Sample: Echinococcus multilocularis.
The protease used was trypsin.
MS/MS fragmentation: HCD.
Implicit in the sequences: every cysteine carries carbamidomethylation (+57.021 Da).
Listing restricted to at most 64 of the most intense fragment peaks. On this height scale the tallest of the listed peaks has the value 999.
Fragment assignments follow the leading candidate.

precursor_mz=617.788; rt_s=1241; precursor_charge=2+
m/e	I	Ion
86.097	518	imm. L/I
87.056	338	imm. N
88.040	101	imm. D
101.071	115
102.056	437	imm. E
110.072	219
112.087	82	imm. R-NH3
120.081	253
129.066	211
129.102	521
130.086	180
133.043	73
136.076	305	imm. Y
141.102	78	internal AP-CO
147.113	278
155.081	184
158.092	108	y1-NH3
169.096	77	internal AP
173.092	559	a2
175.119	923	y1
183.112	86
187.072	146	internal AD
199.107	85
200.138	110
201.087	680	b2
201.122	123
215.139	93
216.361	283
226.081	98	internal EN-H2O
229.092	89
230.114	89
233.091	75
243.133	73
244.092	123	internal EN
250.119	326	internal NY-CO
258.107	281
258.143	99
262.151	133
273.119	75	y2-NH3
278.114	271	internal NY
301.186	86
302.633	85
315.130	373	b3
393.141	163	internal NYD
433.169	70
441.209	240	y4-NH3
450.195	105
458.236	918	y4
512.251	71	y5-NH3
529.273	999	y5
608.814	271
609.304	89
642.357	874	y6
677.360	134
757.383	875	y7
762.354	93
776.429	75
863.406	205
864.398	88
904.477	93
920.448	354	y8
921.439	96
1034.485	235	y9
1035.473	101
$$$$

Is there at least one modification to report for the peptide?
No modification to report.

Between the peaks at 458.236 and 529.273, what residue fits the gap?
The residue mass of alanine (A) is 71.037, which matches the gap of 71.037.

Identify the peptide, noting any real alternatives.
1. AENYDIAPADR (confidence 99%)

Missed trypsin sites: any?
There are none.

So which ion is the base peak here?
m/z 529.273 represents y5, namely the last 5 residues (APADR), charge 1+.

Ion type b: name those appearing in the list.
b2 and b3.